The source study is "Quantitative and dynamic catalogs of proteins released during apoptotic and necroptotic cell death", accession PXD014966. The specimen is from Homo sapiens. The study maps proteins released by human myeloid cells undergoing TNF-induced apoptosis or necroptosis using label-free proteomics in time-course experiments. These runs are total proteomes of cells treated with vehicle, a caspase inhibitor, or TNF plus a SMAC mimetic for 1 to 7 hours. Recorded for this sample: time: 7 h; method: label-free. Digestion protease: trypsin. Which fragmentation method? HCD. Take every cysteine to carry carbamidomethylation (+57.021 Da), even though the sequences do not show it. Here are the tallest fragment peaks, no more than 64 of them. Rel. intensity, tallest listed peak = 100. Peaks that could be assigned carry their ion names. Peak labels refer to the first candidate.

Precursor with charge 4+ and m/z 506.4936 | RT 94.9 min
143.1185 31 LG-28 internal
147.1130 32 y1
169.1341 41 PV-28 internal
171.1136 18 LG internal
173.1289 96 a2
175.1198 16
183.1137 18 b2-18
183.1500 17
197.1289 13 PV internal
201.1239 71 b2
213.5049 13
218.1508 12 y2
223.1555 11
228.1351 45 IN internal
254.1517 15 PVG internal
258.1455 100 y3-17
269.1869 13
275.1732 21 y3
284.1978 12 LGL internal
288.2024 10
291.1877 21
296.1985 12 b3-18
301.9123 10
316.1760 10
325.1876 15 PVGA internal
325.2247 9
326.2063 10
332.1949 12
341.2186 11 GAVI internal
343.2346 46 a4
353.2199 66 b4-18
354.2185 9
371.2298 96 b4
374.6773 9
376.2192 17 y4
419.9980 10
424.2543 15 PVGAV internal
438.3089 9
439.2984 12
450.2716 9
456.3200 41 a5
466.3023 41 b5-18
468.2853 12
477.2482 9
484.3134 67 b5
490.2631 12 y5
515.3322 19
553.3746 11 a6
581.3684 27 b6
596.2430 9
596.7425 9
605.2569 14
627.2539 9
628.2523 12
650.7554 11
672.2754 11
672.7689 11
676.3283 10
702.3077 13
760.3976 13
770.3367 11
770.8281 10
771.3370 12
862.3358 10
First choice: ISLGLPVGAVINCADNTGAK, carrying an iron(III) ion in place of three protons (+52.911 Da) at an undetermined site
Probability: 0.90
Alternatives: none found
Protein: Large ribosomal subunit protein uL14 (RPL23, P62829) | Organism: Homo sapiens | Neutral mass: 2021.945 Da